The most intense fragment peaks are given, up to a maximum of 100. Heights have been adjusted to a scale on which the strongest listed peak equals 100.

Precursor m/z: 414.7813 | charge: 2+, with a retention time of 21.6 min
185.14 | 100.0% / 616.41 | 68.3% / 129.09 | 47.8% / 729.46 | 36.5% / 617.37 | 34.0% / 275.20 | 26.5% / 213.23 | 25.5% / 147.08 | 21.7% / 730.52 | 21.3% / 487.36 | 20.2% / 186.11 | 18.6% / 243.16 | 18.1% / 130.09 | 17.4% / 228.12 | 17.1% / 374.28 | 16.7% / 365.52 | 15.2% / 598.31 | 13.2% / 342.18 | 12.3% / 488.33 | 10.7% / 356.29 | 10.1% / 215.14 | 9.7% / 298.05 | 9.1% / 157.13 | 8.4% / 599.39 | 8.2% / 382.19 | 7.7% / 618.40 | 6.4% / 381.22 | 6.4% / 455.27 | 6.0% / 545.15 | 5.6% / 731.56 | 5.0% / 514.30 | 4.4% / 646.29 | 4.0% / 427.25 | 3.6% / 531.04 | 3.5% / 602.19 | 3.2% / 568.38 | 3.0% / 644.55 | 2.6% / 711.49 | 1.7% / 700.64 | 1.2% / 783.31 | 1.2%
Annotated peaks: 147.08 is y1+, 275.20 is y2+, 374.28 is y3+, 487.36 is y4+, 616.41 is y5+, 729.46 is y6+, 365.52 is y6++, 213.23 is b2+, 342.18 is b3+, 455.27 is b4+, 129.09 is y1-H2O+, 356.29 is y3-H2O+, 598.31 is y5-H2O+, 711.49 is y6-H2O+, 185.14 is a2+, 427.25 is a4+, 617.37 is y5+ isotope, 730.52 is y6+ isotope
Sequence: VLEIVKK (almost certain, 98%)
PTMs: none | Chemical formula: C39H73N9O10 | Calculated mass: 827.5480 Da | Mass error: +0.0 ppm | Matched intensity: 74% | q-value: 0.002 | Measured neutral mass: 827.548 Da

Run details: In terms of species, the sample is from Mus musculus. Experimental condition: strain: Swiss; material: brain synaptic membrane fraction; time: postnatal day 15; extract: immunoprecipitation, on-bead tryptic digest. Proteins were cut into peptides with trypsin. Tandem mass spectra were obtained on Orbitrap Fusion Lumos by means of HCD fragmentation. The fragment scans are low resolution (about ±0.5 m/z).